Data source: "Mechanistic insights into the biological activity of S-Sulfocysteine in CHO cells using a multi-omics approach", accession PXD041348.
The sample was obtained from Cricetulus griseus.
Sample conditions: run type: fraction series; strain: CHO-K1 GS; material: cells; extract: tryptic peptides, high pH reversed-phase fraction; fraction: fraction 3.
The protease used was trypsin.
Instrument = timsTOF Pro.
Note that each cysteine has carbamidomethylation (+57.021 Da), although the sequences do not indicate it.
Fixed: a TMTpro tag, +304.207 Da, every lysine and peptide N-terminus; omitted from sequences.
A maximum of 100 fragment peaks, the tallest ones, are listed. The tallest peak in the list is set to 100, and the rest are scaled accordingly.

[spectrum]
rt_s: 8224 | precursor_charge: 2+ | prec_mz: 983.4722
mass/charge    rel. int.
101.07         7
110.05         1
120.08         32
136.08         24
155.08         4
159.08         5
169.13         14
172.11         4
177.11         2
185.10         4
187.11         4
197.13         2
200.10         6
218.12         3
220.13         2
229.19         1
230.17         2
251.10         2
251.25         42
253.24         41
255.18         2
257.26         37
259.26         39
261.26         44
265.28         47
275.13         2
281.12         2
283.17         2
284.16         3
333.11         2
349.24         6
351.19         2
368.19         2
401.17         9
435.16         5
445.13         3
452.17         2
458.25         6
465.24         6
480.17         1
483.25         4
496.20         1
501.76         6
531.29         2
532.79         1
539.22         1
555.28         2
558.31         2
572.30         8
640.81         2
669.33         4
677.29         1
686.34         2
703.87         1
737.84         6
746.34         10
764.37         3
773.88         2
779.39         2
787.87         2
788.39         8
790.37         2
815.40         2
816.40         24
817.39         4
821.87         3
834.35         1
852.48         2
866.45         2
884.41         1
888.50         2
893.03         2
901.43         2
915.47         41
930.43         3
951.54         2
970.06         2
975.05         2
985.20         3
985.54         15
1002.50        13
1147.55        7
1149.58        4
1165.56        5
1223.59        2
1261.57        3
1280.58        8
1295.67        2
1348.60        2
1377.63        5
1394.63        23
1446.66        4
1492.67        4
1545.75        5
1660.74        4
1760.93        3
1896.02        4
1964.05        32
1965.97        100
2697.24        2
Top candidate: CFGFVSYDNPVSAQA
Assignment confidence: almost certain
Other possibilities: nothing close
Modified residues: only the fixed ones | Elemental formula: C82[13C]7H129N19[15N]2O27S | Precursor mass error: +1.8 ppm | Share of listed intensity explained: 26% | Backbone bonds with an ion: 9 of 14 | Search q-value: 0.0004 | Observed mass: 1964.930 Da
Labelled peaks: 218.12 [y2], 572.30 [y6], 686.34 [y7], 465.24 [b1], 669.33 [b3], 816.40 [b4], 915.47 [b5], 1002.50 [b6], 1165.56 [b7], 1280.58 [b8], 1394.63 [b9], 200.10 [y2-H2O], 555.28 [y6-NH3], 1147.55 [b7-H2O], 1660.74 [b12-NH3], 284.16 [internal-PVS], 480.17 [internal-SYDN], 483.25 [internal-PVSAQ], 120.08 [imm. F], 136.08 [imm. Y]